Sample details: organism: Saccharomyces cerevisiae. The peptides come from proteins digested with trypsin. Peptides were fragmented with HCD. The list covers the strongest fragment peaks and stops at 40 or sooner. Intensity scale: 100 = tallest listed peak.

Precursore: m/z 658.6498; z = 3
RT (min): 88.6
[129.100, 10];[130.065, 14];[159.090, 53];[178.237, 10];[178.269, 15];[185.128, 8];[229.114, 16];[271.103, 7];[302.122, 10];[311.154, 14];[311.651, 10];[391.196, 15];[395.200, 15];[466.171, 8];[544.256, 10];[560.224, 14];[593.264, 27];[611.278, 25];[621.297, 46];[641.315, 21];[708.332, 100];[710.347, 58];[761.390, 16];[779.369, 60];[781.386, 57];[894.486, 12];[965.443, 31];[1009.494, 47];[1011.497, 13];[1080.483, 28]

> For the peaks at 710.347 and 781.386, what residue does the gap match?
The two peaks differ by 71.039; this matches alanine (A), residue mass 71.037.

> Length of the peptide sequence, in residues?
It contains 18 residues.

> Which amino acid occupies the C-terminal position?
That is arginine (R).

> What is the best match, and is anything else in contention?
{"AHDSSIVAIDWASPEYGR": "99%"}

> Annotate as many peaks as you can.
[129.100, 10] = unknown;[130.065, 14] = unknown;[159.090, 53] = immonium W;[178.237, 10] = unknown;[178.269, 15] = unknown;[185.128, 8] = AI internal;[229.114, 16] = unknown;[271.103, 7] = unknown;[302.122, 10] = unknown;[311.154, 14] = y5^2;[311.651, 10] = unknown;[391.196, 15] = b8^2;[395.200, 15] = y3;[466.171, 8] = unknown;[544.256, 10] = unknown;[560.224, 14] = unknown;[593.264, 27] = b6-18;[611.278, 25] = b6;[621.297, 46] = y5;[641.315, 21] = unknown;[708.332, 100] = y6;[710.347, 58] = b7;[761.390, 16] = unknown;[779.369, 60] = y7;[781.386, 57] = b8;[894.486, 12] = unknown;[965.443, 31] = y8;[1009.494, 47] = b10;[1011.497, 13] = unknown;[1080.483, 28] = y9

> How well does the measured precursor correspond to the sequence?
With a calculated m/z of 658.6499, the error comes to -0.2 ppm.

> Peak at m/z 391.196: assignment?
At m/z 391.196 the ion is b8^2, which denotes the first 8 residues (AHDSSIVA), charge 2+.

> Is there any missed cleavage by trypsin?
Zero missed sites.

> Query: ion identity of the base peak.
The ion y6 gives the peak at m/z 708.332; it corresponds to the last 6 residues (SPEYGR), charge 1+.